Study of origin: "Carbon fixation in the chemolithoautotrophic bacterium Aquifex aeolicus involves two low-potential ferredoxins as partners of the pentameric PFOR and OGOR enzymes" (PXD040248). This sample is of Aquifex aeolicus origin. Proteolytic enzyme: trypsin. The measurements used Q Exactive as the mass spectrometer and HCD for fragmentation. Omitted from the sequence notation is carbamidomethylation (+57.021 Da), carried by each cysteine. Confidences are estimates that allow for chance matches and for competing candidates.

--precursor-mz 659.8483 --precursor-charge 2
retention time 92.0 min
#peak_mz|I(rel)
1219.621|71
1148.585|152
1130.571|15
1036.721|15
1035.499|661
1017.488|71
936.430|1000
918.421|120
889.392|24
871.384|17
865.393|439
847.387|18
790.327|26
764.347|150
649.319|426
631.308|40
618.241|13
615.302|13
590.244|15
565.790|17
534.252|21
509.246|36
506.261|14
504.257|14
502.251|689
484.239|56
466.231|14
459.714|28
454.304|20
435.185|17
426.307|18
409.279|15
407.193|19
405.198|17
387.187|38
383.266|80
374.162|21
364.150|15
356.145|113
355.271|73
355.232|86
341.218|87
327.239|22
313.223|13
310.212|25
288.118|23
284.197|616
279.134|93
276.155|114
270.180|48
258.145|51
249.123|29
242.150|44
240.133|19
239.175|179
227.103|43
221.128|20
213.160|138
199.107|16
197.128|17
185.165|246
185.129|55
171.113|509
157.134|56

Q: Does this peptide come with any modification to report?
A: No, there is none to report.

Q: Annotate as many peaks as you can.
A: [(276.155, "y2+ +EK"), (405.198, "y3+ +E"), (502.251, "y4+ +P"), (649.319, "y5+ +F"), (764.347, "y6+ +D"), (865.393, "y7+ +T"), (936.430, "y8+ +A"), (1035.499, "y9+ +V"), (1148.585, "y10+ +I"), (1219.621, "y11+ +A"), (171.113, "b2+ +VA"), (284.197, "b3+ +I"), (383.266, "b4+ +V"), (454.304, "b5+ +A"), (258.145, "y2-H2O+"), (387.187, "y3-H2O+"), (484.239, "y4-H2O+"), (631.308, "y5-H2O+"), (374.162, "y6-NH3++"), (847.387, "y7-H2O+"), (918.421, "y8-H2O+"), (459.714, "y8-H2O++"), (1017.488, "y9-H2O+"), (509.246, "y9-H2O++"), (1130.571, "y10-H2O+"), (565.790, "y10-H2O++"), (355.271, "a4+"), (426.307, "a5+"), (157.134, "AI-CO internal"), (185.129, "AI internal"), (185.165, "IV-CO internal"), (199.107, "PE-CO internal"), (213.160, "IV internal"), (227.103, "PE internal"), (288.118, "ATD internal"), (355.232, "AIVA internal"), (356.145, "PEE internal"), (364.150, "TDF internal"), (435.185, "ATDF internal")]

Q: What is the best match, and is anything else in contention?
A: VAIVATDFPEEK, probability 99%

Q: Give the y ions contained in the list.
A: y2, y3, y4, y5, y6, y7, y8, y9, y10 and y11.

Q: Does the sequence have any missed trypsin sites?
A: No, none.

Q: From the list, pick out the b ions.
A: b2, b3, b4 and b5.

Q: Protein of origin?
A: Cell division protein FtsZ (ftsZ, O66809), residues 305 to 316.